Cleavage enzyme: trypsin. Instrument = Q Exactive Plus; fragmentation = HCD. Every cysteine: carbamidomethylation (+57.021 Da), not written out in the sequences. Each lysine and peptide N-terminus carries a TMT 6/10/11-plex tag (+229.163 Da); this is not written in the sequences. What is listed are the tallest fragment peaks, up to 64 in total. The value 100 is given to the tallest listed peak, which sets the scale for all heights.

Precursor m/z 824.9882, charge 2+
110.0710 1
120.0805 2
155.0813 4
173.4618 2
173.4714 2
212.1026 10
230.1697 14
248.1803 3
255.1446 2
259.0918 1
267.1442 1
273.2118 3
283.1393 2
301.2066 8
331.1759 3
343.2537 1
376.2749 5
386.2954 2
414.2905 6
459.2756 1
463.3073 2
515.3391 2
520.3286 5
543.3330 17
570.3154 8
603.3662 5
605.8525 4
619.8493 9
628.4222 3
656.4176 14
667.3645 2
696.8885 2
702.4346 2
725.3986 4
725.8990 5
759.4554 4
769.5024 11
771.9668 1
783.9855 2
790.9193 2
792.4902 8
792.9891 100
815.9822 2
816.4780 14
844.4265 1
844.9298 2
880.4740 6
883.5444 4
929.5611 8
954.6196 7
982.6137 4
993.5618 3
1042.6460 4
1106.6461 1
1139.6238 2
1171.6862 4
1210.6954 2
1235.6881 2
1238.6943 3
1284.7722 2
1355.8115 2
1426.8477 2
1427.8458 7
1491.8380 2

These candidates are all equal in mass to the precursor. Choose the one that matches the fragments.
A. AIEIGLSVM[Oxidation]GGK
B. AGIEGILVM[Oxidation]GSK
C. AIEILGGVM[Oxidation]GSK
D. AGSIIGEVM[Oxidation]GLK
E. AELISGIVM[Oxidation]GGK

C, sequence AIEILGGVM[Oxidation]GSK.

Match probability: 99%
Peak identities:
792.99  prec-CH4SO²⁺
543.33  b3
816.48  prec-NH3²⁺
656.42  b4
230.17  intact tag
769.50  b5
929.56  y8-CH4SO
301.21  b1
954.62  a8
880.47  y7
414.29  b2
603.37  y4-CH4SO
376.27  y1
520.33  y3
883.54  b7
1171.69  y10-CH4SO
1042.65  y9-CH4SO
759.46  y6-CH4SO
982.61  b8
993.56  y8
273.21  a1
628.42  a4
386.30  a2
1284.77  y11-CH4SO
815.98  prec-H2O²⁺
463.31  y2
667.36  y4
515.34  a3
1235.69  y10
702.43  y5-CH4SO
1106.65  y9